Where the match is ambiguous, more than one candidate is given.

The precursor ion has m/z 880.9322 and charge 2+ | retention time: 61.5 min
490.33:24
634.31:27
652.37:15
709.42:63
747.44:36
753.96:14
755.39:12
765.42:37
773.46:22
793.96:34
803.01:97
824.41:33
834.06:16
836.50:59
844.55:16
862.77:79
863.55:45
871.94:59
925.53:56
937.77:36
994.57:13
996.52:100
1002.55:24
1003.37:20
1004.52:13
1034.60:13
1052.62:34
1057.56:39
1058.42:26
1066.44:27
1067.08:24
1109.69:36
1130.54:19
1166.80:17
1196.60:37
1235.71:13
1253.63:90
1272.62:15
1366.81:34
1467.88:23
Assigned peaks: 709.42 = y6, 824.41 = y7, 925.53 = y8, 996.52 = y9, 1196.60 = y11, 1253.63 = y12, 1366.81 = y13, 1467.88 = y14, 803.01 = y15++, 765.42 = b8, 836.50 = b9, 1052.62 = b11, 1272.62 = b13, 1235.71 = y12-H2O, 490.33 = b5-H2O, 1034.60 = b11-H2O, 634.31 = y5-H2O or b7-H2O, 652.37 = y5 or b7, 793.96 = b16++ or y15-H2O++, 1109.69 = y10 or b12, 871.94 = parent-H2O++
Top candidate: GVHTLGSLATDGYENAR (near certain, 99%)
Modified residues: none
Formula: C74H117N23O27
Monoisotopic mass: 1759.8489 Da
Cleavages seen: 10 of 16
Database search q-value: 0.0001
Neutral mass: 1759.850 Da
Order taken from the database: G1-V2, S7-L8, G12-Y13, E14-R17

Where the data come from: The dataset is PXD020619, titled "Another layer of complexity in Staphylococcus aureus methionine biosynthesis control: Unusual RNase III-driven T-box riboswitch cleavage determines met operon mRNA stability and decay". The origin of the sample is Staphylococcus aureus subsp. aureus str. Newman. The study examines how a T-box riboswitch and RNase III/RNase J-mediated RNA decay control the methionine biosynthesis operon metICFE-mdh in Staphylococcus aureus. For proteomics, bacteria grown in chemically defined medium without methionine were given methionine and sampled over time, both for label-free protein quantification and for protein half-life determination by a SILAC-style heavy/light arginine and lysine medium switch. Proteolysis: trypsin. The fragmentation method was CID. MS2 resolution: low (0.5 m/z tolerance).